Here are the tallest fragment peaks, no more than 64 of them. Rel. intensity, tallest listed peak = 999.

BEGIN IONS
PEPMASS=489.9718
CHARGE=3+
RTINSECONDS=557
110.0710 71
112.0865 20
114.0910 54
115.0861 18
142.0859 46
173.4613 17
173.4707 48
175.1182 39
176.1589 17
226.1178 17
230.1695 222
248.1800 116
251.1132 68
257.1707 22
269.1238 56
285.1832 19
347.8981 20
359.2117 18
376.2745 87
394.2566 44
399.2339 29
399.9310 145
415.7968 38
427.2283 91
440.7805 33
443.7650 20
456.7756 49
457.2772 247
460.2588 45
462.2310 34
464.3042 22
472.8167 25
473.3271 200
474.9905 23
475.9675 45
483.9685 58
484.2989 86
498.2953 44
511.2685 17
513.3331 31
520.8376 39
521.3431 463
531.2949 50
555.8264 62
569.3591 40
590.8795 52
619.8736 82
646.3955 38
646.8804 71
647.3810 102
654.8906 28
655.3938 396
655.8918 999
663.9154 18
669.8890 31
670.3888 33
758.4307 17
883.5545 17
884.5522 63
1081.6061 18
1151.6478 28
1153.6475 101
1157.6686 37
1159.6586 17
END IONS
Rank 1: [+42.0106]-VERPNK[+229.1629]PK[+229.1629]
Conf.: near certain, 99%
Modifications: acetylation on the N-terminus, a TMT 6/10/11-plex tag on K6 and a TMT 6/10/11-plex tag on K8; Monoisotopic mass: 1466.8975 Da; Mass error: -2.7 ppm; Intensity explained: 34%; Bond coverage: 7 of 7; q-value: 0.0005
Annotated peaks: [(521.3431, "y5²⁺"), (230.1695, "whole tag"), (473.3271, "y2"), (399.9310, "y6³⁺"), (427.2283, "b3"), (376.2745, "y1"), (484.2989, "prec-NH3³⁺"), (483.9685, "prec-H2O³⁺"), (114.0910, "a1"), (590.8795, "y6-NH3²⁺"), (142.0859, "b1"), (498.2953, "b6²⁺"), (569.3591, "int. PNK[+229.1629]"), (415.7968, "y3²⁺"), (399.2339, "a3"), (472.8167, "y4²⁺"), (464.3042, "y4-NH3²⁺"), (347.8981, "y5³⁺"), (112.0865, "immonium R-NH3"), (663.9154, "y7²⁺")]

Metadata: The sample was prepared from Thermochaetoides thermophila. Recorded for this sample: strain: CGMCC 3.17990; material: mycelium; medium: CCM medium; time: 3 days growth; temperature: 30, 50 and 55 °C mixed in one TMT set; fraction: 10. Cleaved with trypsin. Fragmentation by HCD; spectra measured on Q Exactive Plus.